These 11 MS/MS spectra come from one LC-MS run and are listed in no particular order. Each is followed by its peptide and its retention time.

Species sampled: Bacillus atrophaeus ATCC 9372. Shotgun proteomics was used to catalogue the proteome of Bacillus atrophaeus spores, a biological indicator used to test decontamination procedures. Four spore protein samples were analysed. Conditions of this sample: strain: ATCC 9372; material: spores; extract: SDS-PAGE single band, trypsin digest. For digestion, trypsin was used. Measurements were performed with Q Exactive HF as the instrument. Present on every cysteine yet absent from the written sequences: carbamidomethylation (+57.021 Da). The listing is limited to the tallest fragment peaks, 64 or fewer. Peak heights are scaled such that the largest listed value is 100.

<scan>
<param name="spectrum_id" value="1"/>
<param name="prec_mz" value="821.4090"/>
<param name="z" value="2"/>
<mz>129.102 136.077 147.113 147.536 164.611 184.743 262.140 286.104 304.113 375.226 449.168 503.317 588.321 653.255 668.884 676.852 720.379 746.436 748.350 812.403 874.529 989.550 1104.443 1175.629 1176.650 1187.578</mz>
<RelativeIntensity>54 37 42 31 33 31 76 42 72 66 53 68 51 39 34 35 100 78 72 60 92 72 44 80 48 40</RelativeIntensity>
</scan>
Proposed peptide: SDTYWDKGSVKLDK
Estimated confidence: 0.99
What each peak is:
y1-H2O 129.102
Y immonium 136.077
y1 147.113
y2 262.140
b3-H2O 286.104
b3 304.113
y3 375.226
b4-H2O 449.168
y4 503.317
y10(2+) 588.321
b5 653.255
y12(2+) 720.379
y7 746.436
b13(2+) 748.350
precursor-H2O(2+) 812.403
y8 874.529
y9 989.550
y10 1175.629
RT (min): 51.7

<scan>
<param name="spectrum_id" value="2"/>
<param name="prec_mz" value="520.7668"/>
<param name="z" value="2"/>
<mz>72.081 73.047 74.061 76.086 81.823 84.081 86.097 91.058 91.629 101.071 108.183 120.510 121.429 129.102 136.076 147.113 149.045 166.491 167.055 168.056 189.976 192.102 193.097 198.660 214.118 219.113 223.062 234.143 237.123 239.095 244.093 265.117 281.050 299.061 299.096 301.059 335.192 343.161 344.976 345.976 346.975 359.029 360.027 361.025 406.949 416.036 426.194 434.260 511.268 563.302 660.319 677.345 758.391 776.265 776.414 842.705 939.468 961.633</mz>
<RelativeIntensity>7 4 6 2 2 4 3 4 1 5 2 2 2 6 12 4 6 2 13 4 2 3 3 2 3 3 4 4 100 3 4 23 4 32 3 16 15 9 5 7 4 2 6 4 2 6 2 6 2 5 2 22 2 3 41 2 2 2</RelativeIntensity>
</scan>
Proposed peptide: TYVNEVTSK
Estimated confidence: 0.99
What each peak is:
V immonium 72.081
a1 74.061
K-NH3 immonium 84.081
y1-H2O 129.102
Y immonium 136.076
y1 147.113
int. VN 214.118
y2 234.143
a2 237.123
int. NE 244.093
b2 265.117
y3 335.192
int. VNE 343.161
y4 434.260
y5 563.302
y6-NH3 660.319
y6 677.345
y7 776.414
y8 939.468
RT (min): 36.1

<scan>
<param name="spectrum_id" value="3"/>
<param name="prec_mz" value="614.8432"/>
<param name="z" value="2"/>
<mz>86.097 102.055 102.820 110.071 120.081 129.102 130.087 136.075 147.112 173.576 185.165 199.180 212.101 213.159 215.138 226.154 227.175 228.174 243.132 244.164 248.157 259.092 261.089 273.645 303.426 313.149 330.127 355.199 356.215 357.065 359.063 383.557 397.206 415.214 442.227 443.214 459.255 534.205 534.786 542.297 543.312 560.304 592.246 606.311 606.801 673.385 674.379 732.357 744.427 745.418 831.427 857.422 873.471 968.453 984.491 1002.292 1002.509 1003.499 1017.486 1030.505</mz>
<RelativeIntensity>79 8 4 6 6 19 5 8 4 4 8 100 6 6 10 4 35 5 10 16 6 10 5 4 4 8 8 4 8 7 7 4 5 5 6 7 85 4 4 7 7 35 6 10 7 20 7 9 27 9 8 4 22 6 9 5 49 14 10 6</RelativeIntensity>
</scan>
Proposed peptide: LIEEALTPNTK
Estimated confidence: 0.99
What each peak is:
L/I immonium 86.097
E immonium 102.055
y1-H2O 129.102
y1-NH3 130.087
y1 147.112
a2 199.180
int. PN 212.101
int. LT 215.138
b2 227.175
int. IE 243.132
y2 248.157
int. EE 259.092
int. TPN 313.149
int. EEA 330.127
b3 356.215
int. EALT 415.214
y4-NH3 442.227
int. IEEA 443.214
y4 459.255
y5-H2O 542.297
y5 560.304
y6 673.385
y7 744.427
y8 873.471
y9-H2O 984.491
y9 1002.509
RT (min): 64.0

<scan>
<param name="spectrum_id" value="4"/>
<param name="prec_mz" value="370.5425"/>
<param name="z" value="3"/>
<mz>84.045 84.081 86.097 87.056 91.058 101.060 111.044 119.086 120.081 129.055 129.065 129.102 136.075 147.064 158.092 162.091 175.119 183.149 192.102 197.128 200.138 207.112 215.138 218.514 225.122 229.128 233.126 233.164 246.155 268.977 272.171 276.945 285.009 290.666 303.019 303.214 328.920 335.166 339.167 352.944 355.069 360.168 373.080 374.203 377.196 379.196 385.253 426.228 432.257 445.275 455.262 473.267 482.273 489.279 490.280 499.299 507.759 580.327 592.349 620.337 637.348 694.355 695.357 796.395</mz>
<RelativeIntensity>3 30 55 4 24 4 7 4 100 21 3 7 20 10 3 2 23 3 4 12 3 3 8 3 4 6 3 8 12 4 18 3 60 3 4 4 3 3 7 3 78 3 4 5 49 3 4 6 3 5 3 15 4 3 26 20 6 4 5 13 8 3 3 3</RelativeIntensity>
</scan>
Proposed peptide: KTSGVFIMAR
Estimated confidence: 0.99
What each peak is:
K-NH3 immonium 84.081
L/I immonium 86.097
F immonium 120.081
y1-NH3 158.092
y1 175.119
y2-NH3 229.128
y2 246.155
y3-NH3 360.168
b4 374.203
y3 377.196
a5 445.275
b5-H2O 455.262
b5 473.267
y4 490.280
b6 620.337
y5 637.348
RT (min): 50.0

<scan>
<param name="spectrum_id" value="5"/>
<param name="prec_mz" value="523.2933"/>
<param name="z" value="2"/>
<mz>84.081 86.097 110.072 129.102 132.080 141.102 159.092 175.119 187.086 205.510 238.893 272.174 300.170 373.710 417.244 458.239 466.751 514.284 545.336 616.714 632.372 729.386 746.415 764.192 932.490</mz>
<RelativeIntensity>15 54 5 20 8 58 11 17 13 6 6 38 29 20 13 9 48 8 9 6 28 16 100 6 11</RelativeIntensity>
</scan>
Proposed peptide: LWNSKLER
Estimated confidence: 0.99
What each peak is:
K-NH3 immonium 84.081
L/I immonium 86.097
W immonium 159.092
y1 175.119
a2 272.174
b2 300.170
y6(2+) 373.710
y3 417.244
y7-NH3(2+) 458.239
y7(2+) 466.751
precursor-H2O(2+) 514.284
y4 545.336
y5 632.372
y6-NH3 729.386
y6 746.415
y7 932.490
RT (min): 38.8

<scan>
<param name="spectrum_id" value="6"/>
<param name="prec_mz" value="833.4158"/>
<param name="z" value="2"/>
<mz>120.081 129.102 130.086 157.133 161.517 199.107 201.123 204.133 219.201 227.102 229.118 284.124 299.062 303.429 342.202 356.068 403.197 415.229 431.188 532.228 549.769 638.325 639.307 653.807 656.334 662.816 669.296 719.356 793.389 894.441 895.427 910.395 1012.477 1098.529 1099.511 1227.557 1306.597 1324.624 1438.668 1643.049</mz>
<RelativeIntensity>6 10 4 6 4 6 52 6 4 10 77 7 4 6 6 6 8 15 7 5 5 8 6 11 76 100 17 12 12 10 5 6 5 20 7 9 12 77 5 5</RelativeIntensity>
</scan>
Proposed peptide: DLLPEGFTHPGSPNGK
Estimated confidence: 0.99
What each peak is:
F immonium 120.081
y1-H2O 129.102
y1-NH3 130.086
int. PE-CO 199.107
a2 201.123
y2 204.133
int. PE 227.102
b2 229.118
int. PEG 284.124
b3 342.202
y4 415.229
int. PEGF 431.188
y11(2+) 549.769
y7-H2O 638.325
y7-NH3 639.307
y13-H2O(2+) 653.807
y7 656.334
y13(2+) 662.816
int. PEGFTH 669.296
y14(2+) 719.356
y8 793.389
y9 894.441
y11 1098.529
y13 1324.624
RT (min): 81.5

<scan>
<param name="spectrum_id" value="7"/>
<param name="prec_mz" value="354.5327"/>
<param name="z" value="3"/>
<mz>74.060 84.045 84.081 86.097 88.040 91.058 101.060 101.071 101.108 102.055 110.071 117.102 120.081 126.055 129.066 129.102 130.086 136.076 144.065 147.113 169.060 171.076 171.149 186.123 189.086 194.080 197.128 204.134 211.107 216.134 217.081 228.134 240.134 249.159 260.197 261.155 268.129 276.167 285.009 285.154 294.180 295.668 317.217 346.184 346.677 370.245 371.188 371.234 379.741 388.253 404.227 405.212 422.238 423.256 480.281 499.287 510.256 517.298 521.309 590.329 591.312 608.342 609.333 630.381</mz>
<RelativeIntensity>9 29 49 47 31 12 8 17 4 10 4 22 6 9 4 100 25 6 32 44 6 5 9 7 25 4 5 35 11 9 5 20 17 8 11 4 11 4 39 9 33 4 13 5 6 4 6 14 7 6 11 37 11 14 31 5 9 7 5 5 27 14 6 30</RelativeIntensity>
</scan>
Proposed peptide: DTSKLEQIK
Estimated confidence: 0.99
What each peak is:
y1(2+) 74.060
E-H2O immonium 84.045
K-NH3 immonium 84.081
L/I immonium 86.097
a1 88.040
Q immonium 101.071
K immonium 101.108
E immonium 102.055
y1-H2O 129.102
y1-NH3 130.086
y1 147.113
a2 189.086
b2 217.081
y2 260.197
y3-H2O 370.245
y3-NH3 371.234
y6(2+) 379.741
y3 388.253
y7(2+) 423.256
y4-H2O 499.287
y4 517.298
y5 630.381
RT (min): 31.3

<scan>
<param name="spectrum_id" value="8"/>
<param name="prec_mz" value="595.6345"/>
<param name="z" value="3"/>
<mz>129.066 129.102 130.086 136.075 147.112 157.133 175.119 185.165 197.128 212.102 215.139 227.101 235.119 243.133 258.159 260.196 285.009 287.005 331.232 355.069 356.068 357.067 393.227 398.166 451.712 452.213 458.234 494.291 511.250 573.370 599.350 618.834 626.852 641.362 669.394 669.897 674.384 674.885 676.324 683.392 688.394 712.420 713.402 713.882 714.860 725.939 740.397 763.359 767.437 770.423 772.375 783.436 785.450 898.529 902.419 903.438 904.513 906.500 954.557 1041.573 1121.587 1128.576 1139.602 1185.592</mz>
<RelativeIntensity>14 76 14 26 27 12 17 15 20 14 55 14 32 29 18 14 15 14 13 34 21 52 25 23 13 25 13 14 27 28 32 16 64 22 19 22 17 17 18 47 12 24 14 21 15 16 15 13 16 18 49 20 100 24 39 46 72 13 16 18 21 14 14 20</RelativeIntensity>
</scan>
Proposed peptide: GAIDDKGPTM[Oxidation]AAFYALK
Estimated confidence: 0.99
What each peak is:
b2 129.066
y1-H2O 129.102
y1-NH3 130.086
Y immonium 136.075
y1 147.112
y2 260.196
y3 331.232
y4 494.291
y5 641.362
y13(2+) 714.860
y14(2+) 772.375
y7 783.436
y11-CH4SO 1121.587
y10 1128.576
y11 1185.592
RT (min): 79.7

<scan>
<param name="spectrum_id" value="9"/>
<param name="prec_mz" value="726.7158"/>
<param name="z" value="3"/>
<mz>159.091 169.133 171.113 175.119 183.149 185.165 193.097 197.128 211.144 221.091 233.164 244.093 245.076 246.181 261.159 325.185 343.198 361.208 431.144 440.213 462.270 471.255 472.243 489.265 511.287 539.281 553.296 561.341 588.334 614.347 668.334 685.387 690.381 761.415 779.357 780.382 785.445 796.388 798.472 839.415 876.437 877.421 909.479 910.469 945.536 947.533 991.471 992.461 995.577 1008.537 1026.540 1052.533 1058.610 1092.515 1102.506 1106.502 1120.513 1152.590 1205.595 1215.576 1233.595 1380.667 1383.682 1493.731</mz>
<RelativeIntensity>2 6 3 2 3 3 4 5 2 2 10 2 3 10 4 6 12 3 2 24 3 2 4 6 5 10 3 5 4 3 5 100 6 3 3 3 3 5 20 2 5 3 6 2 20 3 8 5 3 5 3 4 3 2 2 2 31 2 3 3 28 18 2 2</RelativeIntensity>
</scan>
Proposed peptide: KLGYVEADDELFIPVQDVK
Estimated confidence: 0.99
What each peak is:
int. PV-CO 169.133
int. LG 171.113
int. IP-CO 183.149
int. GY-CO 193.097
int. PV 197.128
int. IP 211.144
int. GY 221.091
int. LF-CO 233.164
int. QD 244.093
int. DE 245.076
y2 246.181
int. LF 261.159
int. PVQ 325.185
y6(2+) 343.198
y3 361.208
int. PVQD 440.213
b4 462.270
y4-H2O 471.255
y4-NH3 472.243
y4 489.265
int. PVQDV 539.281
b5 561.341
y5 588.334
y6 685.387
b6 690.381
b7 761.415
y7 798.472
b8 876.437
y8 945.536
b9 991.471
a10 1092.515
b10-H2O 1102.506
b10 1120.513
a11 1205.595
b11-H2O 1215.576
b11 1233.595
b12 1380.667
RT (min): 106.5

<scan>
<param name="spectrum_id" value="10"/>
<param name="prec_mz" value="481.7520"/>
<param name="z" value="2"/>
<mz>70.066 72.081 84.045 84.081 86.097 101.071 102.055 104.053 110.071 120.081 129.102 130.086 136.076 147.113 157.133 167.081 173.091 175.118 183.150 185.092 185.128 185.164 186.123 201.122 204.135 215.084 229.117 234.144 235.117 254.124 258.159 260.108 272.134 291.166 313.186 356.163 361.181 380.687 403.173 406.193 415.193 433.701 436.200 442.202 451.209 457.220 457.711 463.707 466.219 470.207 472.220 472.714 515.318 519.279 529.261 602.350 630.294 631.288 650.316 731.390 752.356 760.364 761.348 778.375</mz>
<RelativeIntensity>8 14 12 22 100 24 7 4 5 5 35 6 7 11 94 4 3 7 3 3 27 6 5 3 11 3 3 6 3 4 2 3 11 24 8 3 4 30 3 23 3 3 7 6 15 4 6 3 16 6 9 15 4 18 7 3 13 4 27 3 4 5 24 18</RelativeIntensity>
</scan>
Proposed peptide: AIQMLDSGK
Estimated confidence: 0.99
What each peak is:
Q-NH3 immonium 84.045
K-NH3 immonium 84.081
L/I immonium 86.097
Q immonium 101.071
M immonium 104.053
y1-H2O 129.102
y1-NH3 130.086
y1 147.113
a2 157.133
b2 185.128
y2-H2O 186.123
int. LD-CO 201.122
y2 204.135
int. LD 229.117
int. QM 260.108
y3 291.166
b3 313.186
y7-H2O(2+) 380.687
y4 406.193
y5 519.279
y6 650.316
y7-H2O 760.364
y7-NH3 761.348
y7 778.375
RT (min): 50.3

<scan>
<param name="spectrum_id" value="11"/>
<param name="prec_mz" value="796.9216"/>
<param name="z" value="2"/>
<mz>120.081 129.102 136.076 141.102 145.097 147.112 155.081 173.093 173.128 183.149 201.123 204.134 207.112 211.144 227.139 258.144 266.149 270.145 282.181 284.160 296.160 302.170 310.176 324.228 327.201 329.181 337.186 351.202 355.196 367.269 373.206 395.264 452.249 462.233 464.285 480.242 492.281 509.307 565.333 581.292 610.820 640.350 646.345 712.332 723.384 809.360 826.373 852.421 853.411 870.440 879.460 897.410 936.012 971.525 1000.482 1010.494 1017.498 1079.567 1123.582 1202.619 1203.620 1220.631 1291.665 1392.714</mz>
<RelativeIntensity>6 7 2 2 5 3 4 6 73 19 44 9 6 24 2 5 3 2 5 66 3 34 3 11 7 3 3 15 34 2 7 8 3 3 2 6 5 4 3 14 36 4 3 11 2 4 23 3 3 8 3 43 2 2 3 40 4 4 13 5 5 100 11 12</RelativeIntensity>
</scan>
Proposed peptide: SITAPLLANMTEFGK
Estimated confidence: 0.99
What each peak is:
F immonium 120.081
y1-H2O 129.102
int. TA-CO 145.097
y1 147.112
int. TA-H2O 155.081
int. TA 173.093
a2 173.128
int. PL-CO 183.149
b2 201.123
y2 204.134
int. PL 211.144
int. TAP 270.145
int. APL 282.181
b3-H2O 284.160
b3 302.170
int. PLL 324.228
y3 351.202
b4-H2O 355.196
b4 373.206
int. APLL 395.264
b5-H2O 452.249
y4-H2O 462.233
y4 480.242
int. PLLAN 509.307
b6-H2O 565.333
y5 581.292
y11(2+) 610.820
int. PLLANM 640.350
y6 712.332
y7 826.373
y8 897.410
y9 1010.494
y10 1123.582
y11-H2O 1202.619
y11-H2O iso1 1203.620
y11 1220.631
y12 1291.665
y13 1392.714
RT (min): 111.7